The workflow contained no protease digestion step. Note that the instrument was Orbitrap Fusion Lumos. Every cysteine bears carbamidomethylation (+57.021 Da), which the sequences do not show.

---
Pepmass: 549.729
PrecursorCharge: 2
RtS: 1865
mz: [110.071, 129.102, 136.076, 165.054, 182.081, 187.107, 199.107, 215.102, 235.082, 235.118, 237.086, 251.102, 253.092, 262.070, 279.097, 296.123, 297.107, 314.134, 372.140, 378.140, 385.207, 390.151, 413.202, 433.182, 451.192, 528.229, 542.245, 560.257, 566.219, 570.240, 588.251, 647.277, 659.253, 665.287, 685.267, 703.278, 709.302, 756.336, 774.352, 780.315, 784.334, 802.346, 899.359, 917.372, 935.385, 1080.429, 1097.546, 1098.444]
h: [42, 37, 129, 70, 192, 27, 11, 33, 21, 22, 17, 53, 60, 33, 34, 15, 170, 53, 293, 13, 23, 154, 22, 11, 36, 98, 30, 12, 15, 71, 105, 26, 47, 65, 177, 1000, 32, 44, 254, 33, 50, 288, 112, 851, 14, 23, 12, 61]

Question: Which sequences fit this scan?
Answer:
1) HDHPTDVDY (prob. 99%)

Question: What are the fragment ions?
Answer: y1 +Y at 182.081, y2 +D at 297.107, y6 at 709.302, b2 +HD at 253.092, b3 +H at 390.151, b5 +PT at 588.251, b6 +D at 703.278, b7 +V at 802.346, b8 +D at 917.372, y2-H2O at 279.097, b2-H2O at 235.082, b3-H2O at 372.140, b5-H2O at 570.240, b6-H2O at 685.267, b7-H2O at 784.334, b8-H2O at 899.359, a5 at 560.257, a7 at 774.352, precursor at 1098.444, DV-CO internal at 187.107, PT internal at 199.107, DV internal at 215.102, HP internal at 235.118, PTD-H2O internal at 296.123, PTD internal at 314.134, PTDV internal at 413.202, DHPT internal at 451.192, PTDVD internal at 528.229, H immonium at 110.071, Y immonium at 136.076

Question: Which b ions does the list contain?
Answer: b2, b3, b5, b6, b7 and b8.

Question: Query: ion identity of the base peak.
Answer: m/z 703.278 represents b6, namely the first 6 residues (HDHPTD), charge 1+.